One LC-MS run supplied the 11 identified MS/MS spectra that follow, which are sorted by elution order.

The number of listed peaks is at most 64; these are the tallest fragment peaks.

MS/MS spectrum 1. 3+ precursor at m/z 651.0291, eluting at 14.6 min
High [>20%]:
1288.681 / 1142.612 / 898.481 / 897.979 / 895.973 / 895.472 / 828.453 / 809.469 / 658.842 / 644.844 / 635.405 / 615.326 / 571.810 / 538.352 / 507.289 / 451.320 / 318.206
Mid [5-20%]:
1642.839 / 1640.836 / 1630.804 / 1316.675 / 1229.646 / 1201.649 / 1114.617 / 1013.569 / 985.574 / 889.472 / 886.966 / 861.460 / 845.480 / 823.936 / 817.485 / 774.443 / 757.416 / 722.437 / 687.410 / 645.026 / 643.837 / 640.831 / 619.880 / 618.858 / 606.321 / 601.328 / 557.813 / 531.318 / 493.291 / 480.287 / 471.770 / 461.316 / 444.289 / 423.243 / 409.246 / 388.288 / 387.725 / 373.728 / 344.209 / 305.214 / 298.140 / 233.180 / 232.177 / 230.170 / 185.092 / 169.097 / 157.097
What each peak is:
int SP-CO: 157.097
int AP: 169.097
int SP: 185.092
int PAE: 298.140
intact tag: 305.214
y3^2: 318.206
b3^2: 344.209
b4^2: 387.725
b5^2: 423.243
y1: 451.320
b1: 461.316
b6^2: 471.770
b7^2: 507.289
y2: 538.352
b8^2: 571.810
b9-H2O^2: 606.321
b9^2: 615.326
y3: 635.405
p-H2O^3: 645.026
b10^2: 658.842
b3: 687.410
y4: 722.437
b4-NH3: 757.416
b4: 774.443
y5: 809.469
a5: 817.485
b5-NH3: 828.453
b5: 845.480
a7: 985.574
b7: 1013.569
a8: 1114.617
b8: 1142.612
a9: 1201.649
b9: 1229.646
a10: 1288.681
b10: 1316.675
Proposed sequence: (tmtpro)-RPESAPAESSPSK(tmtpro)
How sure: almost certain

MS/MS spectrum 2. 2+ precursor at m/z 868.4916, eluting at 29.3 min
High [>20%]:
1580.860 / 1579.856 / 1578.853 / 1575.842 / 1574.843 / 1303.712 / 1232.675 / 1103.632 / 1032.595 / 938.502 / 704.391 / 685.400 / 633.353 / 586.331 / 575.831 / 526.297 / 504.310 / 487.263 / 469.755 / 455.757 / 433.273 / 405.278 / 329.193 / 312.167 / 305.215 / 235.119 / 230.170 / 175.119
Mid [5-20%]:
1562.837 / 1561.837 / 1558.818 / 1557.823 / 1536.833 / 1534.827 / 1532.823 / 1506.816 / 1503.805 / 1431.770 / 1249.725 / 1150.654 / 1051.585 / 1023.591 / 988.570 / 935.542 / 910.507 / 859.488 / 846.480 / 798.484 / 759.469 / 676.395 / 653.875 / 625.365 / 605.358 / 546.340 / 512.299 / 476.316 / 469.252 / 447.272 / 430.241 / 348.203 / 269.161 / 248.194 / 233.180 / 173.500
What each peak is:
y1: 175.119
intact tag: 305.215
a1: 405.278
b1: 433.273
a2: 476.316
b2: 504.310
a3: 605.358
b3: 633.353
a4: 676.395
b4: 704.391
p-H2O^2: 859.488
y9: 1032.595
y10: 1103.632
y11: 1232.675
y12: 1303.712
Proposed sequence: (tmtpro)-QAEAVTSPRFIGR
How sure: highly likely

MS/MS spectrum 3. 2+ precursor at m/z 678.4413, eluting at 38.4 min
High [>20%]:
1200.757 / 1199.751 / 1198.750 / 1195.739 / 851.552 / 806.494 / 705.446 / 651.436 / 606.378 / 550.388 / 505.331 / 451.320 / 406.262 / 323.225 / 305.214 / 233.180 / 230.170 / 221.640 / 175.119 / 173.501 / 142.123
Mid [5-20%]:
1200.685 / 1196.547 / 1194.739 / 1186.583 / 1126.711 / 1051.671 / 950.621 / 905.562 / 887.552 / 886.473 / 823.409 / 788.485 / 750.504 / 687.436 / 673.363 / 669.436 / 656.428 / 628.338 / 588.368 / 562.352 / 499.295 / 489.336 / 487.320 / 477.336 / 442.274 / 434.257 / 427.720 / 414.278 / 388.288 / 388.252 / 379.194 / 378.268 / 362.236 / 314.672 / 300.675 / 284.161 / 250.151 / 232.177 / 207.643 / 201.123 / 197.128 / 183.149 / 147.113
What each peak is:
int VT: 201.123
intact tag: 305.214
a1: 378.268
b1: 406.262
y1: 451.320
a2: 477.336
b2-H2O: 487.320
b2: 505.331
y2: 550.388
b3-H2O: 588.368
b3: 606.378
y3: 651.436
p-H2O^2: 669.436
b4-H2O: 687.436
b4: 705.446
y4: 750.504
b5-H2O: 788.485
b5: 806.494
y5: 851.552
b6-H2O: 887.552
b6: 905.562
y6: 950.621
Proposed sequence: (tmtpro)-TVTVTVK(tmtpro)
How sure: almost certain

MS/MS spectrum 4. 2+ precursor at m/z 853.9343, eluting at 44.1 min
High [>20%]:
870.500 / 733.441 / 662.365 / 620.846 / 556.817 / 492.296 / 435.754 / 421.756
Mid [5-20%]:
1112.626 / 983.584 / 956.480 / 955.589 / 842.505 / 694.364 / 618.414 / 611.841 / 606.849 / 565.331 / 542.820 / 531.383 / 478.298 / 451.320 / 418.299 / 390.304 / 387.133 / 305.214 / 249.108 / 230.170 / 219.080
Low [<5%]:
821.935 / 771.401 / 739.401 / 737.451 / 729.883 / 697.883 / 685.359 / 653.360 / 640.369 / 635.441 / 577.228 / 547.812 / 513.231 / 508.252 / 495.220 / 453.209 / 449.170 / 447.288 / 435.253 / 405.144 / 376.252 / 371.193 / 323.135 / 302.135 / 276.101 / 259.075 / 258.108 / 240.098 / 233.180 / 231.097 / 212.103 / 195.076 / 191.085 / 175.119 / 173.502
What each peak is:
int M(ox)A-CO: 191.085
int M(ox)A: 219.080
y2-H2O: 231.097
int EQ-H2O: 240.098
y2: 249.108
int EQ: 258.108
int QM(ox): 276.101
y3-H2O: 302.135
intact tag: 305.214
int IEQ: 371.193
int EQM(ox)-H2O: 387.133
a1: 390.304
int EQM(ox): 405.144
b1: 418.299
y4-H2O: 449.170
int LSDH: 453.209
b6^2: 492.296
int DHIE: 495.220
int HIEQ: 508.252
b2: 531.383
b7-H2O^2: 547.812
b7^2: 556.817
y5-H2O: 577.228
b8-H2O^2: 611.841
b3: 618.414
b8^2: 620.846
b9-H2O^2: 685.359
b9^2: 694.364
b10^2: 729.883
b4: 733.441
b11-H2O^2: 771.401
p-CH4SO^2: 821.935
a5: 842.505
b5: 870.500
a6: 955.589
b6: 983.584
b7: 1112.626
Proposed sequence: (tmtpro)-LLSDHIEQM(ox)ATE
How sure: almost certain

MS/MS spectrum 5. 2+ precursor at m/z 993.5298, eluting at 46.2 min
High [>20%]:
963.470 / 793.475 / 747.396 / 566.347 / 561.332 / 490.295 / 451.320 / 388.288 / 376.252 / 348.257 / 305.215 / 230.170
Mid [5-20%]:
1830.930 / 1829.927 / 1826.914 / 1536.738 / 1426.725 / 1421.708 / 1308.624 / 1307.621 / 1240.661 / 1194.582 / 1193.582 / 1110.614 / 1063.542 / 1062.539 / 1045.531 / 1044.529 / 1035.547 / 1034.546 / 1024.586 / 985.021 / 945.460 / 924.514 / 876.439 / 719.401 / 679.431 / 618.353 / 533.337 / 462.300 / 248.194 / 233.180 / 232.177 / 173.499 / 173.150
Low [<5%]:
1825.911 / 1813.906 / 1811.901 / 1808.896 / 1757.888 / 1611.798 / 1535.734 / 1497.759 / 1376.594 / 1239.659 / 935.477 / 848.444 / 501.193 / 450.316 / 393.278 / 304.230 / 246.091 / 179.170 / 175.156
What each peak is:
int MN: 246.091
intact tag: 305.215
a1: 348.257
b1: 376.252
y1: 451.320
a2: 462.300
b2: 490.295
a3: 533.337
b3: 561.332
y2: 566.347
b4: 618.353
y3: 679.431
a5: 719.401
b5: 747.396
y4: 793.475
a6: 848.444
b6: 876.439
y5: 924.514
a7: 935.477
b7-H2O: 945.460
b7: 963.470
p-NH3^2: 985.021
a8: 1034.546
a8 M+1: 1035.547
b8-H2O: 1044.529
b8-H2O M+1: 1045.531
b8: 1062.539
b8 M+1: 1063.542
y7: 1110.614
b9: 1193.582
b9 M+1: 1194.582
y8: 1239.659
b10: 1307.621
b12: 1535.734
Proposed sequence: (tmtpro)-ANAGEESVMNLDK(tmtpro)
How sure: almost certain

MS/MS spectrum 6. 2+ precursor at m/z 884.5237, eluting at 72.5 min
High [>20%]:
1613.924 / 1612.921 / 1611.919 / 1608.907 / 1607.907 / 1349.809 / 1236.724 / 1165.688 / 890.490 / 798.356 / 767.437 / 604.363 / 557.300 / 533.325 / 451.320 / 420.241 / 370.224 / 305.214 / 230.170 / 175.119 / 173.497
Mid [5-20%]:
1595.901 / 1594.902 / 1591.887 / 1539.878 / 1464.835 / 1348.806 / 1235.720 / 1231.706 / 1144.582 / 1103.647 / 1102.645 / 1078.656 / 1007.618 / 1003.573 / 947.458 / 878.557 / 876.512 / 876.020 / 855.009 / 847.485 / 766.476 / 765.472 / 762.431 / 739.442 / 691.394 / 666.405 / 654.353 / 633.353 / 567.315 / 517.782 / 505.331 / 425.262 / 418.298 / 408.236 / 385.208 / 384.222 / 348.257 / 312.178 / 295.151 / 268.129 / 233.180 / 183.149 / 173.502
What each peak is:
y1: 175.119
y2-NH3: 295.151
intact tag: 305.214
y2: 312.178
y3-NH3: 408.236
b1: 420.241
y3: 425.262
a2: 505.331
b2: 533.325
b3: 604.363
y5: 666.405
b4: 691.394
b5: 762.431
y6: 765.472
y7: 878.557
b6: 890.490
b7: 1003.573
b8: 1102.645
b8 M+1: 1103.647
y11: 1235.720
y12: 1348.806
Proposed sequence: (tmtpro)-DLASAQLVQILHR
How sure: almost certain

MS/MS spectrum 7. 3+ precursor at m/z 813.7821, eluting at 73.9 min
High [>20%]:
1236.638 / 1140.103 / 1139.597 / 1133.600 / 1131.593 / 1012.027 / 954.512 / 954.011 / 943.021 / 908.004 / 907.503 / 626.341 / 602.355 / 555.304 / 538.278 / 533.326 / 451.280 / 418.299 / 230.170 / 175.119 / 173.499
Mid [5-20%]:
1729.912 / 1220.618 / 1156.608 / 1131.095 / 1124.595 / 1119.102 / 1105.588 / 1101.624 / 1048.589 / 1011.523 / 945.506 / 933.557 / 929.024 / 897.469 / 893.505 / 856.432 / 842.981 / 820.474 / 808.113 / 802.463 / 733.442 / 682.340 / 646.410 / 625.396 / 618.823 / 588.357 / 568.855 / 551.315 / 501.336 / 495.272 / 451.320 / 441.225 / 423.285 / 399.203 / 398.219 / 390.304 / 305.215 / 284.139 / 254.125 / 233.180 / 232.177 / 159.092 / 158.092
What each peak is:
y1-NH3: 158.092
immonium W: 159.092
y1: 175.119
int PW: 284.139
intact tag: 305.215
a1: 390.304
b1: 418.299
y3-NH3: 441.225
b2: 533.326
y4-NH3: 538.278
y4: 555.304
b8^2: 602.355
y11^2: 618.823
y5: 626.341
b3: 646.410
b4: 733.442
b5-H2O: 802.463
p-NH3^3: 808.113
b5: 820.474
b13^2: 842.981
y7: 856.432
y16^2: 897.469
b14^2: 907.503
b14^2 M+1: 908.004
b6: 933.557
b15^2: 943.021
y17-NH3^2: 945.506
y17^2: 954.011
y17^2 M+1: 954.512
y18^2: 1011.523
y18^2 M+1: 1012.027
b18-NH3^2: 1124.595
y11: 1236.638
Proposed sequence: (tmtpro)-LDISSLNRPPSVTEAPPWR
How sure: almost certain

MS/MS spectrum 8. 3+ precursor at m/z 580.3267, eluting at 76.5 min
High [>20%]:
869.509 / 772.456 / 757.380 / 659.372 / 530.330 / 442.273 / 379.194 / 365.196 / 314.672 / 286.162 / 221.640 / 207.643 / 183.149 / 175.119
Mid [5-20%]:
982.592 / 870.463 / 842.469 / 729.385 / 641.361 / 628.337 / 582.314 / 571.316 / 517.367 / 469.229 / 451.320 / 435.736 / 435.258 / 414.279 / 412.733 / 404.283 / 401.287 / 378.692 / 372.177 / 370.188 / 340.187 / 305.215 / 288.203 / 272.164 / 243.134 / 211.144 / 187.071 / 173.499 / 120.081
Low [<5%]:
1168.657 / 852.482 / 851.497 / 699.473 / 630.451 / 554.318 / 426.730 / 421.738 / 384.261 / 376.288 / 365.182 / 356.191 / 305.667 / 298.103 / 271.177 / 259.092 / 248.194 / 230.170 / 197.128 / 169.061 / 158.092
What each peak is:
y1-NH3: 158.092
int EG-H2O: 169.061
y1: 175.119
int LP-CO: 183.149
int EG: 187.071
int LP: 211.144
b1^2: 221.640
int EL: 243.134
int EE: 259.092
y2-NH3: 271.177
b2^2: 286.162
y2: 288.203
intact tag: 305.215
b3-H2O^2: 305.667
b3^2: 314.672
int ELP: 340.187
b4-H2O^2: 370.188
int LEE: 372.177
b4^2: 379.194
y3-NH3: 384.261
y3: 401.287
a1: 414.279
b5-H2O^2: 426.730
y7^2: 435.258
b5^2: 435.736
b1: 442.273
int PLEE: 469.229
y4: 530.330
b2: 571.316
int PLEEL: 582.314
b3: 628.337
y5-H2O: 641.361
y5: 659.372
a4: 729.385
b4: 757.380
y6: 772.456
a5: 842.469
y7-H2O: 851.497
y7-NH3: 852.482
y7: 869.509
b5: 870.463
y8: 982.592
y10: 1168.657
Proposed sequence: (tmtpro)-HEGELPLEELLR
How sure: almost certain

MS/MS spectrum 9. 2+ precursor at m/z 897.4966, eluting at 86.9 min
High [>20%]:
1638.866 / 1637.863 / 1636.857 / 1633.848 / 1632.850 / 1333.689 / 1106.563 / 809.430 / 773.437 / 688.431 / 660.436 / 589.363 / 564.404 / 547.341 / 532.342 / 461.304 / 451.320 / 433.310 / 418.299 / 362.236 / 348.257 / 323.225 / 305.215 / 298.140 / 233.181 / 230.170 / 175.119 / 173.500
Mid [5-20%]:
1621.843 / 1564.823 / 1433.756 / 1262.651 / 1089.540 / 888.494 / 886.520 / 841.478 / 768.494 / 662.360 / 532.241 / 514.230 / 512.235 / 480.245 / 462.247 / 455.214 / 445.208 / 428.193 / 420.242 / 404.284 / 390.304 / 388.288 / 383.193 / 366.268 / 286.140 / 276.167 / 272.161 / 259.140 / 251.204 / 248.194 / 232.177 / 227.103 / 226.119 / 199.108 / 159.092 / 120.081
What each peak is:
immonium F: 120.081
immonium W: 159.092
y1: 175.119
y2-NH3: 259.140
y2: 276.167
int PAE: 298.140
intact tag: 305.215
b1: 362.236
a2: 433.310
int PAEF: 445.208
b2: 461.304
y3: 462.247
int PAEFS: 532.241
b3: 532.342
b4: 589.363
a5: 660.436
y5: 662.360
b5: 688.431
y6: 809.430
p-H2O^2: 888.494
y9-NH3: 1089.540
y9: 1106.563
y11: 1262.651
y12: 1333.689
Proposed sequence: (tmtpro)-GVAGVPAEFSIWTR
How sure: almost certain

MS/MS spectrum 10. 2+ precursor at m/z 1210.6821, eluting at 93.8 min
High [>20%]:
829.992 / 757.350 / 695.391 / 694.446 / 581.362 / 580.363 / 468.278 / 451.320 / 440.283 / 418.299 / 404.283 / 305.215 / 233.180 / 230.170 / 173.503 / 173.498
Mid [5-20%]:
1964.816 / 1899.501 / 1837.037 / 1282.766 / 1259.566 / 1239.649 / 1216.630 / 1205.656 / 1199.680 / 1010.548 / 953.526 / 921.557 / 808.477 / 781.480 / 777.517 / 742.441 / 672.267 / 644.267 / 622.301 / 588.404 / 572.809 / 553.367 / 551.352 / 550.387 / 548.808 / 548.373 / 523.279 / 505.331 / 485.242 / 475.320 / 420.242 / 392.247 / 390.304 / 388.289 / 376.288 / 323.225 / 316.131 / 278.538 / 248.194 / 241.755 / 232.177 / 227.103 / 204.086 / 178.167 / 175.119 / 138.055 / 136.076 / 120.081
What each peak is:
immonium F: 120.081
immonium Y: 136.076
intact tag: 305.215
a1: 440.283
y1: 451.320
b1: 468.278
a2: 553.367
y2: 580.363
b2: 581.362
b3: 694.446
y3: 695.391
b4: 781.480
y4: 808.477
y5: 921.557
b6: 953.526
b7: 1010.548
b10: 1239.649
y8: 1282.766
Proposed sequence: (tmtpro)-YILSGDGAGTLFIIDEK(tmtpro)
How sure: almost certain

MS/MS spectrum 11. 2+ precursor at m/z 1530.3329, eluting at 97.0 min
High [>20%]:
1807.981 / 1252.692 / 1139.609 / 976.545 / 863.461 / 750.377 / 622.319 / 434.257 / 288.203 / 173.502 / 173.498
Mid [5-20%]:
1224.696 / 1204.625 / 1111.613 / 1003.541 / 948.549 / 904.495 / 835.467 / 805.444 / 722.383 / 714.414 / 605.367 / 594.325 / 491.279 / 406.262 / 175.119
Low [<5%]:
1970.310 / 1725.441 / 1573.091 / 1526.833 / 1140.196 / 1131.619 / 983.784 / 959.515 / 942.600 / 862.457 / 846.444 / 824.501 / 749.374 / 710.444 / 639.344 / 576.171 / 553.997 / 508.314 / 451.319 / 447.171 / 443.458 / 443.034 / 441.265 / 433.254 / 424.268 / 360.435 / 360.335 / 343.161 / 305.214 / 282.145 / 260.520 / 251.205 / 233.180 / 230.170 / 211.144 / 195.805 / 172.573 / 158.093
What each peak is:
y1-NH3: 158.093
y1: 175.119
int LP: 211.144
int PPS: 282.145
y2: 288.203
intact tag: 305.214
a1: 406.262
b1: 434.257
b2: 491.279
int PSPLL: 508.314
a3: 594.325
int PPSPLL: 605.367
b3: 622.319
y6: 714.414
a4: 722.383
b4: 750.377
a5: 835.467
b5: 863.461
y17^2: 904.495
a6: 948.549
b6-NH3: 959.515
b6: 976.545
y9: 1003.541
a7: 1111.613
b7: 1139.609
a8: 1224.696
b8: 1252.692
y14: 1526.833
y17: 1807.981
Proposed sequence: (tmtpro)-EGMQLIYLPPSPLLAESTTPITDIR
How sure: almost certain

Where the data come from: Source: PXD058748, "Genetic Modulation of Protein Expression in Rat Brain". Species of origin: Rattus norvegicus. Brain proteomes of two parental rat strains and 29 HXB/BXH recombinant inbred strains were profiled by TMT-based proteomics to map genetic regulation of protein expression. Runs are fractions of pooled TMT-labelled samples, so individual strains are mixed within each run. Experimental condition: material: whole brain. The protein sample was treated with trypsin for digestion. Run on Orbitrap Fusion, fragmented with HCD.